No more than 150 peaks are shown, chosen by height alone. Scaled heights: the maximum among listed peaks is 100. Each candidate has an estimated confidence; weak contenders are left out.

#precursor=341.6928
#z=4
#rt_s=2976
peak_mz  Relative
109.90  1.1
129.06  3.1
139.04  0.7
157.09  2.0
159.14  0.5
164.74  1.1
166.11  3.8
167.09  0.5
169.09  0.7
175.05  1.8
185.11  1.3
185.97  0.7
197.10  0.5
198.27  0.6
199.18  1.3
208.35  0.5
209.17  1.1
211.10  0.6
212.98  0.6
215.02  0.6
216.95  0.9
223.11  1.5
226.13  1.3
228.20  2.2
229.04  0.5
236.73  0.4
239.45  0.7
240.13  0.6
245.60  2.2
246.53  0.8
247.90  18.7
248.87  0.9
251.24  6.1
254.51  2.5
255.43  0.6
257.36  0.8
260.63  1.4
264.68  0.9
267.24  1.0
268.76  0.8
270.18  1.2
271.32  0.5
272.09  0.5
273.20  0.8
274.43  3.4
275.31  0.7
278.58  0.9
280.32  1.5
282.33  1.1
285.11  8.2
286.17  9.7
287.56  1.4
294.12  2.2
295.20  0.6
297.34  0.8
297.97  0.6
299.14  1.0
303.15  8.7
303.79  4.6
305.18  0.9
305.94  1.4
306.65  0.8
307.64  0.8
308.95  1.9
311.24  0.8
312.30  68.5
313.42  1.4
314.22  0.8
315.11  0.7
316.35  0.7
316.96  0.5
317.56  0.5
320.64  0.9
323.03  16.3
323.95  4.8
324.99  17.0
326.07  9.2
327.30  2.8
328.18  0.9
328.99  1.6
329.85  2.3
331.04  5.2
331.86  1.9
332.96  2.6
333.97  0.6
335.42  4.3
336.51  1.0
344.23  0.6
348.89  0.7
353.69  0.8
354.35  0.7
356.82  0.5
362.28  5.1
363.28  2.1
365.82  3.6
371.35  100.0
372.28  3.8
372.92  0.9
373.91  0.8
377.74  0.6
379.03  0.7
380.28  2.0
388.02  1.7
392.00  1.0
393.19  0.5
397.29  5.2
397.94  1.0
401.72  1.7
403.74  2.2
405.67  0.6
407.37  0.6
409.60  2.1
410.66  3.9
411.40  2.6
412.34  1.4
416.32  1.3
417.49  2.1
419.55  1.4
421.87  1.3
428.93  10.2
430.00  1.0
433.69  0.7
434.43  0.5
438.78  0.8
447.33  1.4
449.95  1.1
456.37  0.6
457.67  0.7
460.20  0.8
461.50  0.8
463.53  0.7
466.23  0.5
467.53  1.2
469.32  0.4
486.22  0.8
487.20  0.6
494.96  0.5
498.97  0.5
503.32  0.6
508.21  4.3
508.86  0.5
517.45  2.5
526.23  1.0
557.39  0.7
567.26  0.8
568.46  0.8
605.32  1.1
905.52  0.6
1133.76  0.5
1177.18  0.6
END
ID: HIEKDPALERR
Assignment confidence: 99%
Molecular formula: C58H98N20O18; Precursor mass error: +3.9 ppm; Share of listed intensity explained: 57%; Measured neutral mass: 1362.742 Da; Residues the ladder does not order: E3-K4, P6-E9
Interpreted peaks: y(6) 2+ 371.35; b(5) 2+ 312.30; y(6) 3+ 247.90; y(5) 2+ or y(8)-H2O 3+ 323.03; y(7) 2+ 428.93; y(7) 3+ 286.17; b(5)-H2O 2+ 303.15; b(2) 251.24; y(2) 331.04; b(4) 508.21; y(2) 2+ 166.11; b(9) 2+ 517.45; b(4) 2+ 254.51; y(10) 3+ 409.60; y(1)-H2O 157.09

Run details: The origin of the sample is Lathyrus oleraceus. Sample details: strain: k-8274 (cv. Vendevil, highly responsive); material: root; treatment: Rhizobium leguminosarum bv. viciae RCAM 1026 + arbuscular mycorrhizal fungi; time: 4 weeks growth; medium: non-sterile soil. The sample was digested using trypsin. Fragmentation: CID; instrument: LTQ Orbitrap. Fragment m/z values are accurate only to about 0.5.